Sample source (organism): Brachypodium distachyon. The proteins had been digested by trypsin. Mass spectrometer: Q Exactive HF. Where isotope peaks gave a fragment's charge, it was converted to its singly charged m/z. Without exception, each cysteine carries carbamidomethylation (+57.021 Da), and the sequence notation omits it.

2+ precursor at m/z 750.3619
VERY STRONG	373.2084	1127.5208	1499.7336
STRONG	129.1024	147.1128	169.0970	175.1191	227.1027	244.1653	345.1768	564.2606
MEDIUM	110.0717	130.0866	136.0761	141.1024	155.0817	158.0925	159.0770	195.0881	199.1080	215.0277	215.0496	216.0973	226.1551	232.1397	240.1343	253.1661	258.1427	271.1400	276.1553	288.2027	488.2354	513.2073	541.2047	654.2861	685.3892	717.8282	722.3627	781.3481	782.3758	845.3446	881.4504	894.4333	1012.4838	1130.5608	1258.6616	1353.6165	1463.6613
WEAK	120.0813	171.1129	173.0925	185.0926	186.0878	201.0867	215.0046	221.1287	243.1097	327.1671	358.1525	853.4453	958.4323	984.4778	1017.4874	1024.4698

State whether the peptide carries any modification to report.
No modification to report.

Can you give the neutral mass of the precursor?
1498.709 Da, from (m/z − 1.00728) × 2.

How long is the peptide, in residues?
12 residues long.

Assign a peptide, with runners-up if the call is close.
LREGYYVMDPEK - 0.99

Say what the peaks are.
1127.5208 [b9], 373.2084 [y3], 129.1024 [y1-18], 147.1128 [y1], 564.2606 [b9^2], 130.0866 [y1-17], 136.0761 [immonium Y], 881.4504 [b7], 782.3758 [b6], 276.1553 [y2], 1012.4838 [b8], 258.1427 [y2-18], 488.2354 [y4], 253.1661 [b2-17], 1353.6165 [b11]